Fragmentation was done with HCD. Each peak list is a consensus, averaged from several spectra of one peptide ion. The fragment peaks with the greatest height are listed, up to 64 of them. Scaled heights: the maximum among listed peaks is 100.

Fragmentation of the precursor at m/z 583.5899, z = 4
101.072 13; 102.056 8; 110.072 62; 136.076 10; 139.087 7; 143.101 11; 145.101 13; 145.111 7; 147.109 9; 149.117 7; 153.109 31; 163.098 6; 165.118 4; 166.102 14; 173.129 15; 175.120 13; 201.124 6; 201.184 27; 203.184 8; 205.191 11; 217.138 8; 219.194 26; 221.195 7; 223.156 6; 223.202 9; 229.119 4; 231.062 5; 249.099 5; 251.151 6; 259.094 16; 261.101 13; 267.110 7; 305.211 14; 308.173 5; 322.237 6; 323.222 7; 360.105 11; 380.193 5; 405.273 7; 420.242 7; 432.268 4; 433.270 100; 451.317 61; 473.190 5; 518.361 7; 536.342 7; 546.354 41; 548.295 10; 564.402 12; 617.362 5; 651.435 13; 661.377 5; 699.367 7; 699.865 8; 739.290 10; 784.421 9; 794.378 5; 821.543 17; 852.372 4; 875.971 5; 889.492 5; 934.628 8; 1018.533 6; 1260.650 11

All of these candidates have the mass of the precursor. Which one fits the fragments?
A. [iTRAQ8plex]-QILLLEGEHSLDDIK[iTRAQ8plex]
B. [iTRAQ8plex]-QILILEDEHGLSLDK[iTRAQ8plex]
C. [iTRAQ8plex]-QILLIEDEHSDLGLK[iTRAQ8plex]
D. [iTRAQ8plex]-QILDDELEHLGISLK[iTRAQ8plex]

D, namely [iTRAQ8plex]-QILDDELEHLGISLK[iTRAQ8plex]. Matched fragment ions of the b and y series: 5 for A, 3 for B, 4 for C and 13 for D.

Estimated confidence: secure
Peak labels: 101.072 immonium Q | 102.056 immonium E | 110.072 immonium H | 173.129 internal IS-CO | 201.124 internal IS | 223.156 internal HL-CO | 229.119 internal LD | 231.062 internal DD | 249.099 internal EH-H2O | 251.151 internal HL | 267.110 internal EH | 305.211 cleaved tag | 308.173 internal HLG | 360.105 internal DDE | 380.193 internal LEH | 405.273 a1 | 433.270 b1 | 451.317 y1 | 473.190 internal LDDE | 518.361 a2 | 536.342 y7++ | 546.354 b2 | 564.402 y2 | 651.435 y3 | 699.367 b9++ | 699.865 b9++ 13C | 784.421 b11++ | 821.543 y5 | 875.971 b13-NH3++ | 889.492 b5 | 934.628 y6 | 1018.533 b6 | 1260.650 b8